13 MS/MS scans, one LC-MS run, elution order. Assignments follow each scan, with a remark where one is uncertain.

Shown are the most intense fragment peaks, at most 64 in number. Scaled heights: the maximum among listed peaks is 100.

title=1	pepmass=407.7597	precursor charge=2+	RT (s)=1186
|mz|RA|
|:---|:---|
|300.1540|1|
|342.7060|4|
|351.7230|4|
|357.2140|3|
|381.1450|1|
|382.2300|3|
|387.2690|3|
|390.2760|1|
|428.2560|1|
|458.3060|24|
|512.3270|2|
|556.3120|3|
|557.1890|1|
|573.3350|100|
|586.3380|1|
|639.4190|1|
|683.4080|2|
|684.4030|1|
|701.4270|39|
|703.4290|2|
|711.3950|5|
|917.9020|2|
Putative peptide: LKDALVR
Posterior probability: 99%
From protein: Dynactin subunit 1 (DCTN1, Q14203)
Neutral mass: 813.505 Da
Peak labels: {"y3": 387.2690, "y4": 458.3060, "y5": 573.3350, "y6": 701.4270, "b3": 357.2140, "b4": 428.2560, "y5-NH3": 556.3120, "y6-H2O": 683.4080, "y6-NH3": 684.4030, "y6-NH3 2+": 342.7060, "internal-DAL": 300.1540}

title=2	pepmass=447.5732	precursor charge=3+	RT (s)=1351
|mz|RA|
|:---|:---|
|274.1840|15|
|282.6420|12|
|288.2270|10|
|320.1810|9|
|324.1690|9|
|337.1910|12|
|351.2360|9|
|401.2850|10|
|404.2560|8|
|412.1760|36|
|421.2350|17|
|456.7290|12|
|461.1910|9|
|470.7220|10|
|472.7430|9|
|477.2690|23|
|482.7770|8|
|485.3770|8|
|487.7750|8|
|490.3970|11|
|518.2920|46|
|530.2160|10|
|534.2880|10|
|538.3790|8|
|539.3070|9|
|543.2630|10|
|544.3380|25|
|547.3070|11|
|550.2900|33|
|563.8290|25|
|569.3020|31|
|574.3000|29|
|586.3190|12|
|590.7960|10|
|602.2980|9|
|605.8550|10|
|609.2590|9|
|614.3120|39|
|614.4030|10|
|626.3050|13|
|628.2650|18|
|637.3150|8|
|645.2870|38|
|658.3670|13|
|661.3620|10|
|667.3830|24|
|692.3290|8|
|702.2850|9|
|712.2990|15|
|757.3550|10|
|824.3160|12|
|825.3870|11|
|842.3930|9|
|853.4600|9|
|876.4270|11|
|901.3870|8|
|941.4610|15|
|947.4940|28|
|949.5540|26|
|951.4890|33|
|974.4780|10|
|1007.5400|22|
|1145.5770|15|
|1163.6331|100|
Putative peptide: LQM(+15.99)EREHLLR
Posterior probability: 90%
From protein: Guanylate-binding protein 6 (GBP6, Q6ZN66)
Neutral mass: 1339.698 Da
Peak labels: {"y3": 401.2850, "y5": 667.3830, "y8 2+": 550.2900, "y9 2+": 614.3120, "b7 2+": 470.7220, "b7-CH4SO": 876.4270}

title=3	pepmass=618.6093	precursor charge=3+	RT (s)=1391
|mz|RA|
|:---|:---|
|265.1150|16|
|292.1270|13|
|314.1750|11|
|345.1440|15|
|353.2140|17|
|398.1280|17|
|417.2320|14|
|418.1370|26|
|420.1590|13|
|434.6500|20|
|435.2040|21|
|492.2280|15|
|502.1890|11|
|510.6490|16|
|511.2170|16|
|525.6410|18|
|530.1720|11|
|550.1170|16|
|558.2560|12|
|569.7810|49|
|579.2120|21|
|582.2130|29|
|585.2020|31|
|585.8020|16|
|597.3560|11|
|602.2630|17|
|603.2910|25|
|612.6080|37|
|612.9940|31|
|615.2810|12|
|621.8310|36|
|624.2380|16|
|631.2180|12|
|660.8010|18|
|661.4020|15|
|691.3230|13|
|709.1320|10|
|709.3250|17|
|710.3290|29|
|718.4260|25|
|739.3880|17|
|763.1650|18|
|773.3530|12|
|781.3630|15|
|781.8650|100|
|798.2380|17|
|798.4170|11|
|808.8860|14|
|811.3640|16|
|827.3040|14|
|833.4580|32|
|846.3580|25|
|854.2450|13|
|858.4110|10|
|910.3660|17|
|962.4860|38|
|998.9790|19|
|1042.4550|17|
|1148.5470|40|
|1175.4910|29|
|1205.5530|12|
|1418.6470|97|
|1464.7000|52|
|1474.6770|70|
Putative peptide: YESGPDGGEEDGTGSLKR
Posterior probability: 99%
From protein: Isoform N of Kinesin light chain 1 (KLC1, Q07866-6)
Neutral mass: 1852.806 Da
Peak labels: {"y6": 661.4020, "y7": 718.4260, "y8": 833.4580, "y8 2+": 417.2320, "y9": 962.4860, "y11": 1148.5470, "y12": 1205.5530, "y12 2+": 603.2910, "y13 2+": 660.8010, "y14 2+": 709.3250, "y15": 1474.6770, "y15 3+": 492.2280, "y16 2+": 781.3630, "a2": 265.1150, "precursor-H2O 3+": 612.6080}

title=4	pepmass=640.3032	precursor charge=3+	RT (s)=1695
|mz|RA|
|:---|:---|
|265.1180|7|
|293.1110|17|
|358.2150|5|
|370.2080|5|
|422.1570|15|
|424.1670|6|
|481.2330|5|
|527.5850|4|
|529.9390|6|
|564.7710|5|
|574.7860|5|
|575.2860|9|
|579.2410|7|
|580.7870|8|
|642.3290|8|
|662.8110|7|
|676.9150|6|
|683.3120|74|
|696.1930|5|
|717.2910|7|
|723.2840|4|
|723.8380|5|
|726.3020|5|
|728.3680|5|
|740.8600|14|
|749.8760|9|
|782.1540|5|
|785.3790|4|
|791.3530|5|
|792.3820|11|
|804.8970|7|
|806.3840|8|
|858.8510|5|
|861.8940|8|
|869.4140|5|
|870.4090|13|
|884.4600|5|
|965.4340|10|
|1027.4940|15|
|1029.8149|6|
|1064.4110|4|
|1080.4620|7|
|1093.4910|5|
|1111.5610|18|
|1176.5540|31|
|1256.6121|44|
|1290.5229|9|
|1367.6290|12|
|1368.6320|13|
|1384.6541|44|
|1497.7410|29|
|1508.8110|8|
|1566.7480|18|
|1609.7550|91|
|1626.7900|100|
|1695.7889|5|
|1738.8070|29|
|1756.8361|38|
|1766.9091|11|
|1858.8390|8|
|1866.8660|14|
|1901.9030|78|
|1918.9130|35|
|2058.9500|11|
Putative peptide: EYEISMLNQM(+15.99)SWLMK
Posterior probability: 20%
Lower-ranked matches: EYEISMLNQMSWLM(+15.99)K 5%; none of these 75%
Neutral mass: 1917.888 Da
Peak labels (best match): {"y11": 1384.6541, "y12": 1497.7410, "y13": 1626.7900, "b2": 293.1110, "b3": 422.1570, "y9-H2O 2+": 574.7860, "y9-NH3 2+": 575.2860, "y11-NH3": 1367.6290, "y12-NH3 2+": 740.8600, "y13-NH3": 1609.7550, "y13-H2O 2+": 804.8970, "a2": 265.1180, "y11-NH3 isotope": 1368.6320}

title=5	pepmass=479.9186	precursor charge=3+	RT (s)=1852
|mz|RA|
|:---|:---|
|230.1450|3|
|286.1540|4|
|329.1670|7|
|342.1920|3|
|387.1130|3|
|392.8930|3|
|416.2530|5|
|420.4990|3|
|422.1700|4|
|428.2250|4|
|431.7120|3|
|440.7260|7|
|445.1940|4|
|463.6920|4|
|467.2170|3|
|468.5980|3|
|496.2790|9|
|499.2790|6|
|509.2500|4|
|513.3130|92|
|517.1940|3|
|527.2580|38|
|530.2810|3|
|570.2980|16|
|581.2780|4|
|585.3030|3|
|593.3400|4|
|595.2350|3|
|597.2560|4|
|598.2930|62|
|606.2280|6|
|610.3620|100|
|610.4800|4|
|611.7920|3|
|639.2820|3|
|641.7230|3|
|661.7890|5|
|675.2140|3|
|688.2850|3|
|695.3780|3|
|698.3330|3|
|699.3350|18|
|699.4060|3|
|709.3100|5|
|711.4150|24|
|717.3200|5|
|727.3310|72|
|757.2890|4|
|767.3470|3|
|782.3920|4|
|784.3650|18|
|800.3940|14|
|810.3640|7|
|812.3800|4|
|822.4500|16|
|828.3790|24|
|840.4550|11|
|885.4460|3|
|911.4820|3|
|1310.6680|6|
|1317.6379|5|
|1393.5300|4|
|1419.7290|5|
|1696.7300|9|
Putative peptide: DRSPAAETPPLQR
Posterior probability: 90%
From protein: Epidermal growth factor receptor kinase substrate 8-like protein 1 (EPS8L1, Q8TE68)
Neutral mass: 1436.734 Da
Peak labels: {"y4": 513.3130, "y5": 610.3620, "y6": 711.4150, "y7": 840.4550, "y8": 911.4820, "b5": 527.2580, "b6": 598.2930, "b7": 727.3310, "b8": 828.3790, "y2-NH3": 286.1540, "y4-NH3": 496.2790, "y5-NH3": 593.3400, "y7-H2O": 822.4500, "b5-H2O": 509.2500, "b6-NH3": 581.2780, "b8-H2O": 810.3640, "a6": 570.2980, "a7": 699.3350}

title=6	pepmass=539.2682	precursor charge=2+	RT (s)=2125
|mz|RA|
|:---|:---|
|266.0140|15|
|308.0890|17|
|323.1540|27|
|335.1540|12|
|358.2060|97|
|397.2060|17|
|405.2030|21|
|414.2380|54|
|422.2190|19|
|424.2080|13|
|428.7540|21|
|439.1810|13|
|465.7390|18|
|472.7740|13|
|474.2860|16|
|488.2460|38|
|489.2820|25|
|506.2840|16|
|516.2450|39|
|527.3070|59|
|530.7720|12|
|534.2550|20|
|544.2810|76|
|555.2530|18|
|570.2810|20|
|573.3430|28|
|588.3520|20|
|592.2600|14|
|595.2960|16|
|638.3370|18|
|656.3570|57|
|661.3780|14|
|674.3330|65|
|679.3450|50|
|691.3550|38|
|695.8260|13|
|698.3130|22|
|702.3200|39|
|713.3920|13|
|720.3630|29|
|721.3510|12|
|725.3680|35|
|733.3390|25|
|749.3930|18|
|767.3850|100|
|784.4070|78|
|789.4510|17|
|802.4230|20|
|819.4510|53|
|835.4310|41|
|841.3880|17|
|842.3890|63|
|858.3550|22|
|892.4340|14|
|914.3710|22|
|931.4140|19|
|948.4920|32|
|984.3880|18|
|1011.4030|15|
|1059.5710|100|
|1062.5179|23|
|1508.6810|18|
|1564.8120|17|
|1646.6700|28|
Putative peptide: EEKFWPNK
Posterior probability: 99%
Neutral mass: 1076.522 Da
Peak labels: {"y3": 358.2060, "y4": 544.2810, "y5": 691.3550, "y6": 819.4510, "y7": 948.4920, "b4": 534.2550, "y5-NH3": 674.3330, "y6-NH3": 802.4230, "y7-H2O 2+": 465.7390, "b4-H2O": 516.2450, "b5-H2O": 702.3200}

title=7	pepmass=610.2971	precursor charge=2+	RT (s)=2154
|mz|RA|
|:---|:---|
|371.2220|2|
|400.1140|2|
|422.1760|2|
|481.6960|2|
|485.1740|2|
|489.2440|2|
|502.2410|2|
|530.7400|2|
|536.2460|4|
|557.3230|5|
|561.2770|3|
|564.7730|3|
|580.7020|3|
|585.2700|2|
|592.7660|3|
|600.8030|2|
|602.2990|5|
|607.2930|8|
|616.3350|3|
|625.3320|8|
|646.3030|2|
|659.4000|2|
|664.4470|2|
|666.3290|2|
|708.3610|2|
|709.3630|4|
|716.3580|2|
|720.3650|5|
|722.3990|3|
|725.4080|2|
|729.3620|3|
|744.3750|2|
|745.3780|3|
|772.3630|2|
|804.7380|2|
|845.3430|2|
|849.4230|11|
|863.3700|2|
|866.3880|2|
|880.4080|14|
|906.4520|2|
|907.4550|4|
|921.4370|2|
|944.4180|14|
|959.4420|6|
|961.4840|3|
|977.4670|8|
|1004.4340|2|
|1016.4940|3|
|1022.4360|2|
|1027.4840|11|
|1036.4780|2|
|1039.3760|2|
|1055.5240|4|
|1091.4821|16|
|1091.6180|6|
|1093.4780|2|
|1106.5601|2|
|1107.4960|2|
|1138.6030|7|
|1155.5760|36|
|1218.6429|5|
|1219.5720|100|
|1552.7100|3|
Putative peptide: KFGDM(+15.99)SYSIR
Posterior probability: 90%
From protein: Tumor protein D53 (TPD52L1, Q16890)
Neutral mass: 1218.580 Da
Peak labels: {"y5": 625.3320, "y6": 772.3630, "y8": 944.4180, "y9": 1091.4821, "b7": 845.3430, "y9-CH4SO": 1027.4840, "precursor": 1219.5720}

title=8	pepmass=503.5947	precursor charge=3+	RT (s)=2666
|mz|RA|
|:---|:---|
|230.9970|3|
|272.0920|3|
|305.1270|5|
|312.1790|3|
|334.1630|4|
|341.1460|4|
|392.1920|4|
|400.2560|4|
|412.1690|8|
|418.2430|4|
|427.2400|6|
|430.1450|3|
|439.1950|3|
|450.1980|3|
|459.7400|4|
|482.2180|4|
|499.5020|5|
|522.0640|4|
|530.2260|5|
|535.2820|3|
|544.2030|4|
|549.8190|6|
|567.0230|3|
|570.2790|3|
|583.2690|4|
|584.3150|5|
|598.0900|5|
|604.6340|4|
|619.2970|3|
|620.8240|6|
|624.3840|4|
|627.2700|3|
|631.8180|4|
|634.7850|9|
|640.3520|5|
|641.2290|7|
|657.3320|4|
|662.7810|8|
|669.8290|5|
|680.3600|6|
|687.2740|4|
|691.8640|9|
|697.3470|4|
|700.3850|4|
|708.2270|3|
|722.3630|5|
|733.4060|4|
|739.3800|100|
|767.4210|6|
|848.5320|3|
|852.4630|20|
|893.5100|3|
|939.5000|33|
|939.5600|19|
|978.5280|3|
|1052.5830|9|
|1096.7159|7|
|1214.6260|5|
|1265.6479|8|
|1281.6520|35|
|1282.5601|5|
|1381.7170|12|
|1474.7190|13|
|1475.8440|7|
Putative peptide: GLGGGDTVDSSIFRK
Posterior probability: 90%
From protein: Signal-induced proliferation-associated 1-like protein 3 (SIPA1L3, O60292)
Neutral mass: 1507.762 Da
Peak labels: {"y7": 852.4630, "y9": 1052.5830, "y10 2+": 584.3150, "y12": 1281.6520, "y13 2+": 669.8290, "b8": 657.3320, "b6-H2O": 439.1950}

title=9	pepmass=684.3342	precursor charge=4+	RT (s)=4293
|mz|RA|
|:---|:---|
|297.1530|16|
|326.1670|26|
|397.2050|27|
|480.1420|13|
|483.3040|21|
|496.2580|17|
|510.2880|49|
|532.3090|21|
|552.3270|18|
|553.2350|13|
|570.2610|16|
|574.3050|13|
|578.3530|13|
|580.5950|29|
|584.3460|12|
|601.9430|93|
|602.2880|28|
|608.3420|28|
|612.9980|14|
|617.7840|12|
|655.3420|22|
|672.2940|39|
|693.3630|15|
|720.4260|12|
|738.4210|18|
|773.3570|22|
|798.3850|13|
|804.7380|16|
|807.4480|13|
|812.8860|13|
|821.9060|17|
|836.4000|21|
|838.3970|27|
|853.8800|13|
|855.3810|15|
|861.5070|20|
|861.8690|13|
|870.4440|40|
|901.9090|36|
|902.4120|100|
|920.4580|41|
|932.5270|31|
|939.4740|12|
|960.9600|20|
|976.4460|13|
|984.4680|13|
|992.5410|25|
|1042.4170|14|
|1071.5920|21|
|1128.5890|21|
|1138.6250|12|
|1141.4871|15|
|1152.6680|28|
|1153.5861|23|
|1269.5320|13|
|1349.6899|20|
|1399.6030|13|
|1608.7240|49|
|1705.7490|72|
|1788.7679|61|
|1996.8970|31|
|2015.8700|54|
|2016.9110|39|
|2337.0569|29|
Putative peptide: APLDIPIPDPPPKDDEM(+15.99)ETDKQEK
Posterior probability: 90%
From protein: Proteasome activator complex subunit 2 (PSME2, Q9UL46)
Neutral mass: 2733.308 Da
Peak labels: {"y4": 532.3090, "y13": 1608.7240, "y14": 1705.7490, "y15 2+": 901.9090, "y17 3+": 672.2940, "b4": 397.2050, "b5": 510.2880, "b7": 720.4260, "b9": 932.5270, "y17-H2O": 1996.8970, "b17-H2O 2+": 920.4580, "internal-PLD": 326.1670}

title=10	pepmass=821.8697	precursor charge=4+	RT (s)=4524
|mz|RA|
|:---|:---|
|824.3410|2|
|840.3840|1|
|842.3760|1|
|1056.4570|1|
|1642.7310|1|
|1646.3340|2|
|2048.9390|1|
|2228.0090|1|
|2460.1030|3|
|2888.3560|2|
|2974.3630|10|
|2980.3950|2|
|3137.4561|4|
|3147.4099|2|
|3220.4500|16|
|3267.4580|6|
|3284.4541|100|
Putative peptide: M(+15.99)YSFDDVLEEGKRPPTM(+15.99)TVSEASYQSER
Posterior probability: 60%
Lower-ranked matches: none of these 40%
Neutral mass: 3283.450 Da
Peak labels: {"y7": 840.3840, "y9": 1056.4570, "y26": 2974.3630, "y27": 3137.4561, "precursor 2+": 1642.7310, "precursor": 3284.4541}

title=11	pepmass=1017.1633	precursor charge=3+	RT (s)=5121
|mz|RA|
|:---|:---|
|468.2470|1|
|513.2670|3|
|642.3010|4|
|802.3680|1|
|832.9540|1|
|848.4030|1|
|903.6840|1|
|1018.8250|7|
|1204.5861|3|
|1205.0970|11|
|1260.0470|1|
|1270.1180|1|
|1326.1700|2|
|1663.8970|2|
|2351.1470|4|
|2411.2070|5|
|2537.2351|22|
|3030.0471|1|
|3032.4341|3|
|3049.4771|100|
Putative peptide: GDINIEGPSM(+15.99)NIEGPDLNVEGPEGGLKGPK
Posterior probability: 60%
Lower-ranked matches: none of these 40%
Neutral mass: 3048.468 Da
Peak labels: {"y17": 1663.8970, "y23": 2351.1470, "y24 2+": 1204.5861, "y25": 2537.2351, "b5": 513.2670, "b6": 642.3010, "precursor": 3049.4771}

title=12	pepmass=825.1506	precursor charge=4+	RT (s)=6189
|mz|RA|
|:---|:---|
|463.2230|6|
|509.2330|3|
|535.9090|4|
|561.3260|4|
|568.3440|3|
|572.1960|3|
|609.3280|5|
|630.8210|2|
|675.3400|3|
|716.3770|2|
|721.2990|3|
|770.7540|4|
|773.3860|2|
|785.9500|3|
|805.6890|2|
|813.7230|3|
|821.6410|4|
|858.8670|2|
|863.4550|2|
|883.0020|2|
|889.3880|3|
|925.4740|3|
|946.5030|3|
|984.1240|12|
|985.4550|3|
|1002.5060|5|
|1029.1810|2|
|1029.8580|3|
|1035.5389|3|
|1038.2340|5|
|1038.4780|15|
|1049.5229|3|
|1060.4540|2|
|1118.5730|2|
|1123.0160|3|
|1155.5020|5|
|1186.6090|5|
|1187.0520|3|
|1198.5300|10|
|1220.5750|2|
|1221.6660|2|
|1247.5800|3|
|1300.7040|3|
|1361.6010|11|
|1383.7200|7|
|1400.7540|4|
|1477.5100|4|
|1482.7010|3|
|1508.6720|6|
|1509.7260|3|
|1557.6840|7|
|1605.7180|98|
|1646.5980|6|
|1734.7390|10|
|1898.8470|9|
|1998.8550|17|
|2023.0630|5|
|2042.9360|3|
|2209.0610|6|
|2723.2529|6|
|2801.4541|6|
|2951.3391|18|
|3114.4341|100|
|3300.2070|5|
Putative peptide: AIYDIERPDLITYEPFYTSGYDDKQER
Posterior probability: 90%
From protein: Actin-binding LIM protein 1 (ABLIM1, O14639)
Neutral mass: 3296.573 Da
Peak labels: {"y5": 675.3400, "y10": 1198.5300, "y11": 1361.6010, "y12": 1508.6720, "y13": 1605.7180, "y13 3+": 535.9090, "y14": 1734.7390, "y16": 1998.8550, "y24 3+": 984.1240, "y25 3+": 1038.4780, "b4": 463.2230, "b10": 1186.6090, "b12": 1400.7540, "y14-H2O 2+": 858.8670, "b12-NH3": 1383.7200, "b13-H2O 2+": 773.3860}

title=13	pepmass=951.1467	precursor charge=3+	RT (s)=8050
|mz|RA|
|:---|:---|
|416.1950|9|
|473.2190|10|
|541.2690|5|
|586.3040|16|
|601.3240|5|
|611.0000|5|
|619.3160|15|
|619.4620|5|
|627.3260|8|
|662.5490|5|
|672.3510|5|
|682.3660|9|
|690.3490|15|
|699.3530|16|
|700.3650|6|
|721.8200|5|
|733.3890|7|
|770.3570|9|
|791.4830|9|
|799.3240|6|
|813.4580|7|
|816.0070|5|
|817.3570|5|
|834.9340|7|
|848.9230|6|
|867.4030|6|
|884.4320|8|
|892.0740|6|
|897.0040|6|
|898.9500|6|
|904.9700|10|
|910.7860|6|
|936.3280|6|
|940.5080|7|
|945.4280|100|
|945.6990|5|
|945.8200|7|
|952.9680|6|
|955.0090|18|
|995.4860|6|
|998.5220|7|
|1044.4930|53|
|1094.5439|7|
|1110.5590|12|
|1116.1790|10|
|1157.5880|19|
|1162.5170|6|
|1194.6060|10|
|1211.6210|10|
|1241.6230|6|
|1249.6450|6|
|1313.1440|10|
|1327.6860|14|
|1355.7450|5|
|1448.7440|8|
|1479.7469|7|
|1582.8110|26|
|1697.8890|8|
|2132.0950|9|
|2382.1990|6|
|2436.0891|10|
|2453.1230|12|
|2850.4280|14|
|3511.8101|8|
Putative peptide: NIQVDEANLLTWQGLIVPDNPPYNK
Posterior probability: 60%
Lower-ranked matches: none of these 40%
Neutral mass: 2850.418 Da
Peak labels: {"b7": 770.3570, "b10": 1110.5590, "b11": 1211.6210, "b14": 1582.8110, "b11-NH3": 1194.6060}

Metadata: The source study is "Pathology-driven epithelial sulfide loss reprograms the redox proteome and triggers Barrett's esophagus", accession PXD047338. The sample derives from Homo sapiens. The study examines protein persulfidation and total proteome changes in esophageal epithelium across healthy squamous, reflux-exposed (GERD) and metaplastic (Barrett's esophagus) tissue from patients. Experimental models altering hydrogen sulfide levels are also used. The protease here was trypsin. The instrument used was timsTOF Pro 2.